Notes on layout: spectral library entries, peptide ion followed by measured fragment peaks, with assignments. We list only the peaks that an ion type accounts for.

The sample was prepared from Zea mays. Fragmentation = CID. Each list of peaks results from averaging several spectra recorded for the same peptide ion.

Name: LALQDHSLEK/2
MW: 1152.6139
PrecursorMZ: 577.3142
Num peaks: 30
258.139 8 y2-18
276.150 9 y2
389.233 9 y3
419.701 7 y7-18(2+)
420.192 9 y7-17(2+)
428.704 13 y7(2+)
467.220 7 int(HSLE)
476.263 25 y4
485.245 63 y8(2+)
520.764 57 y9(2+)
568.795 12 prec-17(2+)
595.308 7 y5-18
613.320 48 y5
678.348 10 b6
710.337 11 y6-18
711.313 10 y6-17
728.346 86 y6
747.369 8 b7-18
765.378 21 b7
838.396 21 y7-18
839.381 35 y7-17
856.403 100 y7
860.454 8 b8-18
878.458 14 b8
951.475 10 y8-18
969.485 83 y8
1007.499 22 b9
1022.515 7 y9-18
1023.503 8 y9-17
1040.524 40 y9
Confidence: 99%

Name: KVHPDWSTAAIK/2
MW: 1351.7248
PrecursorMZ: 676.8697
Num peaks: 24
237.129 6 int(VH)
260.192 8 y2
337.226 6 a3
347.211 11 b3-18
365.223 52 b3
511.747 13 b9(2+)
547.266 22 b10(2+)
554.273 15 y10-18(2+)
563.279 78 y10(2+)
577.303 11 b5
590.343 6 y6
603.811 6 b11(2+)
612.812 14 y11(2+)
658.276 6 int(PDWSTA)
667.852 11 prec-18(2+)
776.418 14 y7
891.447 12 y8
923.471 9 a8
951.459 5 b8
988.495 100 y9
1022.492 9 b9
1093.527 24 b10
1125.559 11 y10
1206.617 13 b11
Confidence: 99%

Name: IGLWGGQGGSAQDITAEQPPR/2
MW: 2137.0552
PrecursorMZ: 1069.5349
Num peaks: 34
369.218 100 y3
442.274 14 a4
470.268 20 b4
497.276 44 y4
527.289 18 b5
556.316 7 a6
584.310 11 b6
626.317 28 y5
684.373 10 a7
695.344 10 b7-17
697.354 39 y6
712.368 41 b7
769.388 16 b8
798.399 64 y7
806.380 8 y16(2+)
826.408 14 b9
834.887 20 y17(2+)
911.484 23 y8
913.441 16 b10
927.927 37 y18(2+)
984.473 23 b11
1012.982 10 y20(2+)
1026.509 22 y9
1060.515 25 prec-18(2+)
1061.013 46 prec-17(2+)
1112.535 11 b12
1154.565 17 y10
1225.602 12 y11
1227.563 9 b13
1312.635 8 y12
1340.643 9 b14
1369.657 8 y13
1426.676 15 y14
1668.779 6 y17
Confidence: 99%